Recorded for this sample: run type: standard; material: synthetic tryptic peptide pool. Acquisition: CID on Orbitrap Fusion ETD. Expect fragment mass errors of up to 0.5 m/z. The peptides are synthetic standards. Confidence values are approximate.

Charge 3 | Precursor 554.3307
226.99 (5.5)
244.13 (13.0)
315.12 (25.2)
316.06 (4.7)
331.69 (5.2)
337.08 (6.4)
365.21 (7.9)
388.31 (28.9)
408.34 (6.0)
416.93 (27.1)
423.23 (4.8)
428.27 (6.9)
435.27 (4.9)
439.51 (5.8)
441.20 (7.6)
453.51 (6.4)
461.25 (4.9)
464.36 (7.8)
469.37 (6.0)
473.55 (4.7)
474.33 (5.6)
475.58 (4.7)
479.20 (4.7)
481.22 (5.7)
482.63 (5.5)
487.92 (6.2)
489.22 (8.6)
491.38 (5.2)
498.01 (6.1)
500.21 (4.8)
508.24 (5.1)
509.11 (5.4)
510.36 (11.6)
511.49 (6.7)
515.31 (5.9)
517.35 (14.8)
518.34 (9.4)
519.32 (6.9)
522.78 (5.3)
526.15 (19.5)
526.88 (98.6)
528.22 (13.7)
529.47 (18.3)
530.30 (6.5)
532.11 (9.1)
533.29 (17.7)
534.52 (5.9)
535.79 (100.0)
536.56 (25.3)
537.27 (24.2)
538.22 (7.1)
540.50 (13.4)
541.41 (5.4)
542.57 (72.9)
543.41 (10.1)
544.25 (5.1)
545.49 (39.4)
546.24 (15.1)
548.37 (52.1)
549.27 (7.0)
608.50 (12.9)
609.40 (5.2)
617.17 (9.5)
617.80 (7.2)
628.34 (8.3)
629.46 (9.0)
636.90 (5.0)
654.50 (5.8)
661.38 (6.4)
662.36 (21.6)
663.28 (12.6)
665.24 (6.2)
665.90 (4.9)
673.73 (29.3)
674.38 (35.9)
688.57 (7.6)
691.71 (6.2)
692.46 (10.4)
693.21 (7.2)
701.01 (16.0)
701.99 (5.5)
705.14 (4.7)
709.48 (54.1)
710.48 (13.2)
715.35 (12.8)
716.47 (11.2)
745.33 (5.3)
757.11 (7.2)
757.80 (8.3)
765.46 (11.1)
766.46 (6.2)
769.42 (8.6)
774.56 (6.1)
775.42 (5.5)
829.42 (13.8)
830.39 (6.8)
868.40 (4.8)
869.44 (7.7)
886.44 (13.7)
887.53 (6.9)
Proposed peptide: HLAIINLGNSTVIAPK, 0.50 / HLALINLGNSTVIAPK, 0.50
These differ only by I and L, which have the same mass.
Measured neutral mass: 1659.970 Da
Ions assigned (top candidate): y2 = 244.13 | y3 = 315.12 | b7++ = 388.31 | b8++ = 416.93 | y4 = 428.27 | b4 = 435.27 | y10++ = 500.21 | b10++ = 517.35 | b12-H2O++ = 608.50 | y6 = 628.34 | b6 = 662.36 | b13++ = 674.38 | b14++ = 709.48 | y7 = 715.35 | b15++ = 757.80 | y8 = 829.42 | y8 iso1 = 830.39 | y9 = 886.44 | y9 iso1 = 887.53